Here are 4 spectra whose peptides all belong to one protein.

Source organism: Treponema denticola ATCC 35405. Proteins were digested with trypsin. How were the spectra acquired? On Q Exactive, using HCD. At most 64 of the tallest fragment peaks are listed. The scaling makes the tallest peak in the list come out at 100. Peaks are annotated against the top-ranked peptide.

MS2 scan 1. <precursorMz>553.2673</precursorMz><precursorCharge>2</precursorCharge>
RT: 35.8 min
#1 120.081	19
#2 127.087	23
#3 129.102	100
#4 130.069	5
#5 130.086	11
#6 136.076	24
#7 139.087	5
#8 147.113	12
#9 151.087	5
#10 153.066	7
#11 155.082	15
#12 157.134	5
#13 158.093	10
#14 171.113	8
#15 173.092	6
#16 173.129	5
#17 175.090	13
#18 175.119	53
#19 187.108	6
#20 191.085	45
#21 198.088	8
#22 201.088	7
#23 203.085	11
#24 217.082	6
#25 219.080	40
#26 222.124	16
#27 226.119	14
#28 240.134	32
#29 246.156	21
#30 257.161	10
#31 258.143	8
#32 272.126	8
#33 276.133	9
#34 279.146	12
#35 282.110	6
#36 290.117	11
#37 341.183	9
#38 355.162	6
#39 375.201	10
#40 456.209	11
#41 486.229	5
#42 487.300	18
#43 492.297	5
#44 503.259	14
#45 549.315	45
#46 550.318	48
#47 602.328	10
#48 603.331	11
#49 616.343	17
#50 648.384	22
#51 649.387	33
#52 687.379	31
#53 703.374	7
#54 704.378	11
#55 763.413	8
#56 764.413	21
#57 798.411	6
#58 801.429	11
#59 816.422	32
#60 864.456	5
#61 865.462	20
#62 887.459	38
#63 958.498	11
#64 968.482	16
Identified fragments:
175.119: y1
246.156: y2
375.201: y3
503.259: y4
616.343: y5
687.379: y6
816.422: y7
887.459: y8
958.498: y9
219.080: b2
290.117: b3
158.093: y1-NH3
486.229: y4-NH3
798.411: y7-H2O
155.082: b2-CH4SO
226.119: b3-CH4SO
355.162: b4-CH4SO
191.085: a2
272.126: internal-AAE
Candidate sequences:
1. M(ox)AAEALQEAR: 0.99

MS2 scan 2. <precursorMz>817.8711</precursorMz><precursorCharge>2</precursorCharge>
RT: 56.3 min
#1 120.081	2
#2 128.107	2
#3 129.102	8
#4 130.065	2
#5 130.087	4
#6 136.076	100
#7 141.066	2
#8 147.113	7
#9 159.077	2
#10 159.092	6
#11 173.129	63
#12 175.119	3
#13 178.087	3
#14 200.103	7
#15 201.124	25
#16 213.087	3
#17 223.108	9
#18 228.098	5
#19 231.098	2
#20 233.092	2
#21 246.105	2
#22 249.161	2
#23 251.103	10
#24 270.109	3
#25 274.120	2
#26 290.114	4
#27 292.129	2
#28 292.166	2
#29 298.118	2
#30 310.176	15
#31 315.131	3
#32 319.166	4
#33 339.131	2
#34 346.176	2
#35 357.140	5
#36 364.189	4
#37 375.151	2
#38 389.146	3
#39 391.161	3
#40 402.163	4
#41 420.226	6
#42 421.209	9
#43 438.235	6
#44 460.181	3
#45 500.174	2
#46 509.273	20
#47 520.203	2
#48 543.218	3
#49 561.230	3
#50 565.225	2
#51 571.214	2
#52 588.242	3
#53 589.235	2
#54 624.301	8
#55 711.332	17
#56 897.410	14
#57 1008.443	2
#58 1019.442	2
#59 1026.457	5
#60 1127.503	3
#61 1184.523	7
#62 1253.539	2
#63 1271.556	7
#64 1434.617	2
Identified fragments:
147.113: y1
310.176: y2
438.235: y3
509.273: y4
624.301: y5
711.332: y6
897.410: y7
1026.457: y8
1127.503: y9
1184.523: y10
1271.556: y11
1434.617: y12
201.124: b2
364.189: b3
129.102: y1-H2O
130.087: y1-NH3
292.166: y2-H2O
420.226: y3-H2O
421.209: y3-NH3
1008.443: y8-H2O
1253.539: y11-H2O
346.176: b3-H2O
173.129: a2
141.066: internal-GT-H2O
159.077: internal-GT
200.103: internal-AQ
213.087: internal-TE-H2O
223.108: internal-YS-CO
231.098: internal-TE
233.092: internal-YS-H2O
251.103: internal-YS
274.120: internal-WS
292.129: internal-QY
315.131: internal-DAQ
375.151: internal-SGTE
389.146: internal-WSD
402.163: internal-SDAQ
460.181: internal-WSDA
136.076: Imm-Y
159.092: Imm-W
Candidate sequences:
1. SLYSGTEWSDAQYK: 0.99

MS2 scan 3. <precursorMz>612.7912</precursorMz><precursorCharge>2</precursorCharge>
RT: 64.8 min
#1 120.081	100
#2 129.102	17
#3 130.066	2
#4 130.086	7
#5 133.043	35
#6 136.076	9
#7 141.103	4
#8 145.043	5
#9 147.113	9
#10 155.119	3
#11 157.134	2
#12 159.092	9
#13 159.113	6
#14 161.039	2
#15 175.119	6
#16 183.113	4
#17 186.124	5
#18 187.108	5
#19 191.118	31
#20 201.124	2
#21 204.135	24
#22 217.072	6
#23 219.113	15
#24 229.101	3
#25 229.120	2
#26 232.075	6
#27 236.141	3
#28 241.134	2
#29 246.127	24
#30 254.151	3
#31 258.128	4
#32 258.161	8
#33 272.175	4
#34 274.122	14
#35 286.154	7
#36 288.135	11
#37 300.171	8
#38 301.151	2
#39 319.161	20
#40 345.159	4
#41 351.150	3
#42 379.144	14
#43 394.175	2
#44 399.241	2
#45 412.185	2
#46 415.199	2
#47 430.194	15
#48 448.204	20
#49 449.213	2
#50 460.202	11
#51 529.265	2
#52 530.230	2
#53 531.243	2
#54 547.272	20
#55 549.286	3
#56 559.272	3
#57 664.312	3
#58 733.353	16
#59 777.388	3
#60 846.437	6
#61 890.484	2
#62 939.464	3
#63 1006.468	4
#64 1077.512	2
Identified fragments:
147.113: y1
204.135: y2
319.161: y3
448.204: y4
547.272: y5
733.353: y6
846.437: y7
1006.468: y8
1077.512: y9
219.113: b2
379.144: b3
129.102: y1-H2O
130.086: y1-NH3
186.124: y2-H2O
187.108: y2-NH3
301.151: y3-H2O
430.194: y4-H2O
529.265: y5-H2O
191.118: a2
351.150: a3
201.124: internal-VE-CO
229.120: internal-VE
232.075: internal-AC(cam)
246.127: internal-C(cam)L-CO
258.161: internal-WV-CO
272.175: internal-LW-CO
274.122: internal-C(cam)L
286.154: internal-WV
300.171: internal-LW
345.159: internal-AC(cam)L
399.241: internal-LWV
415.199: internal-WVE
460.202: internal-C(cam)LW
559.272: internal-C(cam)LWV
120.081: Imm-F
133.043: Imm-C(cam)
159.092: Imm-W
Candidate sequences:
1. FAC(cam)LWVEDGK: 0.99
Probable second peptide in the scan: STM(ox)ILDIC(cam)TR, charge 2, m/z 613.30; its peaks: y1 175.119, y4 549.286, y5 664.312, y6 777.388, y7 890.484

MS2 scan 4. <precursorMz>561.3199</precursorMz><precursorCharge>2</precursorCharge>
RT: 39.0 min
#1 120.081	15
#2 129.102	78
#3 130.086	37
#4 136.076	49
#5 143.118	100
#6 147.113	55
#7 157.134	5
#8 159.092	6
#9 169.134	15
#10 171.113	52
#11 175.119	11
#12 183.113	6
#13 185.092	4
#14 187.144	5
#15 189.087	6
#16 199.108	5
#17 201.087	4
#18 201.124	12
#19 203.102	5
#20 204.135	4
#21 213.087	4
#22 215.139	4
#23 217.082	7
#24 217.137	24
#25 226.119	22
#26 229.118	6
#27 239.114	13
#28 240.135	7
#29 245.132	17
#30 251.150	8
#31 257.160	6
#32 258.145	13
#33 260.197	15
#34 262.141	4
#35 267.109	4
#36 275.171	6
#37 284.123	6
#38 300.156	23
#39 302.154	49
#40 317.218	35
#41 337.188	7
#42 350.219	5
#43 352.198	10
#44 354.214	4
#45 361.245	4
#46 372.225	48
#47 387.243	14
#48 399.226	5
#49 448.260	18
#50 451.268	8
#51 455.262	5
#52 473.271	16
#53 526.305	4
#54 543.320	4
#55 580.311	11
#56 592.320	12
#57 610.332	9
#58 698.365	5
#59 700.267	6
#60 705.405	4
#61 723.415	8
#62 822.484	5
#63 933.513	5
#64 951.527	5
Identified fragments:
147.113: y1
275.171: y2
372.225: y3
473.271: y4
610.332: y5
723.415: y6
822.484: y7
951.527: y8
171.113: b2
300.156: b3
399.226: b4
129.102: y1-H2O
130.086: y1-NH3
257.160: y2-H2O
258.145: y2-NH3
354.214: y3-H2O
455.262: y4-H2O
592.320: y5-H2O
705.405: y6-H2O
933.513: y8-H2O
143.118: a2
199.108: internal-TP
201.124: internal-EV-CO
226.119: internal-PQ
229.118: internal-EV
239.114: internal-HT
251.150: internal-LH
350.219: internal-VLH
352.198: internal-LHT
451.268: internal-VLHT
Candidate sequences:
1. GLEVLHTPQK: 0.99

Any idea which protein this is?
Metalloprotease TldD/E C-terminal domain-containing protein (TDE_2405, Q73JL3).

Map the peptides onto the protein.
MAAEALQEAR (83-92), SLYSGTEWSDAQYK (184-197), GLEVLHTPQK (206-215), FACLWVEDGK (375-384).

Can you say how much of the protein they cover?
Coverage by residue: 44 of 444 (10%).